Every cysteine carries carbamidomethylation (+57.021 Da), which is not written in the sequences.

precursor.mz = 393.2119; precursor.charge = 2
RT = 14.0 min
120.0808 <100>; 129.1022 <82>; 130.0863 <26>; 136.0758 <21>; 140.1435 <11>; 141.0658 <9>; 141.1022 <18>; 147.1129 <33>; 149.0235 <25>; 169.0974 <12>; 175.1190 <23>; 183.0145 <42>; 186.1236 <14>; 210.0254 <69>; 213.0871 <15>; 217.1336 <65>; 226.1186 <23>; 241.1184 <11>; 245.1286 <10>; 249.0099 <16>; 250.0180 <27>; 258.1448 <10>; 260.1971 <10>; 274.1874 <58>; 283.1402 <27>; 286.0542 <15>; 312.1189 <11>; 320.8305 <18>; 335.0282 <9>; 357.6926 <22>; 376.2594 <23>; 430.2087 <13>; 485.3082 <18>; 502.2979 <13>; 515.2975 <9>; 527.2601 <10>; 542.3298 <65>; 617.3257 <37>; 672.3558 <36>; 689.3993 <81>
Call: APDLDVR
Reliability: 0.98
Lower-ranked matches: none in contention
Chemical formula: C33H56N10O12
Precursor error: +1.7 ppm
Bond coverage: 5 of 6
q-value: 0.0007
Protein match: Oxytocin-neurophysin 1 (OXT, P01178)
Taxon: Homo sapiens
Observed mass: 784.409 Da
Termini: one end was not made by the enzyme
Residues whose order the peaks leave open: L4-D5
Assignments:
141.1022: a2
169.0974: b2
175.1190: y1
274.1874: y2
357.6926: y6^2
502.2979: y4
617.3257: y5

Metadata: Sample: Homo sapiens. Proteins were digested with trypsin. Instrument used: Q Exactive HF. Fragmentation used: HCD.